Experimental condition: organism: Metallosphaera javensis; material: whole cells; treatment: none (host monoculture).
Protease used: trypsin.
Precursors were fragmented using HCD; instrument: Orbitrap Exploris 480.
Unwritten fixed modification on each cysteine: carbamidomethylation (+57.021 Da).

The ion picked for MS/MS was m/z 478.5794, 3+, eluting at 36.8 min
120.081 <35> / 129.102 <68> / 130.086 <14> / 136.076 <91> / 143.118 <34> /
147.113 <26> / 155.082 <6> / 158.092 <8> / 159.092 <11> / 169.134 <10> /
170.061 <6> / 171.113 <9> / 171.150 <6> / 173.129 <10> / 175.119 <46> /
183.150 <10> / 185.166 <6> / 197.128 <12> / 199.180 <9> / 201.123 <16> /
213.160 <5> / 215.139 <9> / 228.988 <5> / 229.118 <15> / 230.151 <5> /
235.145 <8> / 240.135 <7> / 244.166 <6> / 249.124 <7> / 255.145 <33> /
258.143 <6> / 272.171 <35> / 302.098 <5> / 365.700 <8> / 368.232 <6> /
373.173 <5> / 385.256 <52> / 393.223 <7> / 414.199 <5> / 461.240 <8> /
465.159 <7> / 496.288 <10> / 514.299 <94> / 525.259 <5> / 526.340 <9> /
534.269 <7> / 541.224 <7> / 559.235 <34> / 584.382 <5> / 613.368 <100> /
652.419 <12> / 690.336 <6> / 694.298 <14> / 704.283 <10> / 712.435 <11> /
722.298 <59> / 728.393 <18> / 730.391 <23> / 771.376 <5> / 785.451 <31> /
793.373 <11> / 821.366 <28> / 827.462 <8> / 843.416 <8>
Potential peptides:
1. KEN(deam)GEYVVEIPR 98%
Modifications: deamidation on N3
Chemical formula: C63H100N16O22
Theoretical neutral mass: 1432.7198 Da
Matched intensity: 59%
Stretches of unproven order: K1-E2, G4-E5
Matched peaks: 136.076 [Imm-Y] | 158.092 [y1-NH3+] | 175.119 [y1+] | 201.123 [int(VE-CO)] | 229.118 [int(VE)] | 230.151 [a2+] | 240.135 [b2-H2O+] | 255.145 [y2-NH3+] | 258.143 [b2+] | 272.171 [y2+] | 302.098 [int(EN(deam)G)] | 368.232 [y3-NH3+] | 373.173 [b3+] | 385.256 [y3+] | 465.159 [int(N(deam)GEY)] | 496.288 [y4-H2O+] | 514.299 [y4+] | 541.224 [b5-H2O+] | 559.235 [b5+] | 613.368 [y5+] | 704.283 [b6-H2O+] | 712.435 [y6+] | 722.298 [b6+] | 793.373 [a7+] | 821.366 [b7+]